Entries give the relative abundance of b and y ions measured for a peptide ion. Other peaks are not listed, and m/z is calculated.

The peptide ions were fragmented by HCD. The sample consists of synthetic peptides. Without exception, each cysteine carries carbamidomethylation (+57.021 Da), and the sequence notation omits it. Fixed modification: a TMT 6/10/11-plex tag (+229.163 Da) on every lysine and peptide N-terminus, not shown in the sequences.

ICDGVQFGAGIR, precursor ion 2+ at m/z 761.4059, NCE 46
175.1190  999 (y1)
288.2030  70 (y2)
343.2543  490 (b1)
345.2245  80 (y3)
416.2616  90 (y4)
473.2831  100 (y5)
503.2849  150 (b2)
590.2824  40 (y11++)
618.3119  629 (b3)
675.3333  799 (b4)
748.4100  90 (y7)
774.4017  370 (b5)
902.4603  260 (b6)
904.4999  609 (y9)
1106.5502  60 (b8)
1179.5575  80 (y11)

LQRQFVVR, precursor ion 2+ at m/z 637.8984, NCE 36
175.1190  999 (y1)
274.1874  60 (y2)
343.2543  80 (b1)
451.7741  70 (b5++)
471.3128  90 (b2)
501.3083  180 (b6++)
520.3242  50 (y4)
550.8425  130 (b7++)
627.4139  60 (b3)
648.3828  60 (y5)
902.5410  40 (b5)
1001.6094  120 (b6)
1100.6777  390 (b7)

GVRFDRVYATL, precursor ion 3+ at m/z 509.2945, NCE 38
132.1019  793 (y1)
233.1496  793 (y2)
271.6842  588 (b3++)
287.1917  59 (b1)
304.1867  59 (y3)
345.2184  118 (b4++)
386.2601  176 (b2)
402.7319  999 (b5++)
480.7825  382 (b6++)
530.3167  147 (b7++)
611.8483  382 (b8++)
620.3458  59 (y10++)
647.3669  206 (b9++)
697.8907  118 (b10++)
722.4196  235 (y6)
804.4565  88 (b5)
837.4465  147 (y7)
984.5149  206 (y8)